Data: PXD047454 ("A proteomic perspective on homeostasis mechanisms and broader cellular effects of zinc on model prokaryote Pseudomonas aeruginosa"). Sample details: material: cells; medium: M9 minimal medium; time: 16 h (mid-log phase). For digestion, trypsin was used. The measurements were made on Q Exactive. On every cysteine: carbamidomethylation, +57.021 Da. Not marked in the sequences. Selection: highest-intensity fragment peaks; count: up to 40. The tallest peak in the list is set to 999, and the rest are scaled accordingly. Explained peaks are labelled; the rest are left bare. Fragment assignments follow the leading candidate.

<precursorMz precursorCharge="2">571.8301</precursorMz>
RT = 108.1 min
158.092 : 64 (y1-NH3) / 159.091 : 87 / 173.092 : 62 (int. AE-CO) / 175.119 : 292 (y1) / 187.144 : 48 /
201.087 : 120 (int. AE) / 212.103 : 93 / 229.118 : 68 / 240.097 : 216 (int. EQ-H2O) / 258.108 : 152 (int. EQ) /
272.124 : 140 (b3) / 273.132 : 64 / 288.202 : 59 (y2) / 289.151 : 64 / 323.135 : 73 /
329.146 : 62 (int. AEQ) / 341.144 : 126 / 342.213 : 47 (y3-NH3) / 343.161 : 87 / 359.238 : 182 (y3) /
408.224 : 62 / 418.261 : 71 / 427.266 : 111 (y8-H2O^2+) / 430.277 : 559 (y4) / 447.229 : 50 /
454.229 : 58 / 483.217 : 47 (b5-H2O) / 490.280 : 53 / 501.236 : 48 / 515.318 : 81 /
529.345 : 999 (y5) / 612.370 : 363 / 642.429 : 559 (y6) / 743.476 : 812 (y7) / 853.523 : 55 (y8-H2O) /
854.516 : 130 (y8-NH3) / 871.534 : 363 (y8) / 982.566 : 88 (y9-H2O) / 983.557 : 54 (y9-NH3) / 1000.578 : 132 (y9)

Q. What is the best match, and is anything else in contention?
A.
1. AAEQTIVAALR - near certain

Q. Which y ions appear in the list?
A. y1, y2, y3, y4, y5, y6, y7, y8 and y9.